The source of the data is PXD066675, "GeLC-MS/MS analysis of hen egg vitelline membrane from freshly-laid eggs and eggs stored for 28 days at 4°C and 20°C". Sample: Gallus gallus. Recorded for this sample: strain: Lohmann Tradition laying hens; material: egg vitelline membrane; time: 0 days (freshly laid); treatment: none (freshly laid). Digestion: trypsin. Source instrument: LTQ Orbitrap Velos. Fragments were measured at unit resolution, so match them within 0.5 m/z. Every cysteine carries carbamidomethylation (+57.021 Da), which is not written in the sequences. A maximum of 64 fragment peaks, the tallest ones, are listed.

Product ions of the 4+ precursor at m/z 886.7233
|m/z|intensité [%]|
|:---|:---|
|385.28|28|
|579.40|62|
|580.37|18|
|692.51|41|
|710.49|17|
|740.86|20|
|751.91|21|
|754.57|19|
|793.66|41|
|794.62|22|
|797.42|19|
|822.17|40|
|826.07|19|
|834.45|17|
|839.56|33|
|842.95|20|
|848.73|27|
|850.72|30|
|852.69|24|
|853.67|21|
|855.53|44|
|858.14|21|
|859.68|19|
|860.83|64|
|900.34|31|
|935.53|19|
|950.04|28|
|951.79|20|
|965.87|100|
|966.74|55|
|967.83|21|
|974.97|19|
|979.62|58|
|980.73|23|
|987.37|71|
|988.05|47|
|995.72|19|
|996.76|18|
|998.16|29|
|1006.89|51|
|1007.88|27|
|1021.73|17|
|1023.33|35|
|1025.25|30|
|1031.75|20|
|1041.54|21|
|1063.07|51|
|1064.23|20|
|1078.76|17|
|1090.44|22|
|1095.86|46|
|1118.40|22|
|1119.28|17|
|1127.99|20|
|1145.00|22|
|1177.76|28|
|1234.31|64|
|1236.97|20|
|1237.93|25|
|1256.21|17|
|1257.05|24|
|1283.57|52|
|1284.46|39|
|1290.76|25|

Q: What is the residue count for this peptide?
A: 29 residues in total.

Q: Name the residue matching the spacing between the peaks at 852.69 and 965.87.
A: The difference is 113.18, which corresponds to leucine or isoleucine (L/I), residue mass 113.08.

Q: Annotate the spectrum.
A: y3+ +PIR (385.28); y5+ +GH (579.40); y6+ +L (692.51); y7+ +T (793.66); y8+ +W (979.62); y9+ +V (1078.76); y14++ (900.34); y16++ +NV (1006.89); y17++ +L (1063.07); y21+++ (860.83); b7+ (852.69); b8+ +I (965.87); b12++ (710.49); b18++ (1095.86); b21++ +YLV (1283.57); b23+++ +WT (951.79); y5+ iso1 (580.37); y7+ iso1 (794.62); b8+ iso1 (966.74); y8+ iso1 (980.73)

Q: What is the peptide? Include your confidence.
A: FIVLLHEIPTQQLNVCHM(+15.99)YLVWTLGHPIR
Match confidence: secure

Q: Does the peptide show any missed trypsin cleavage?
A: The peptide contains none.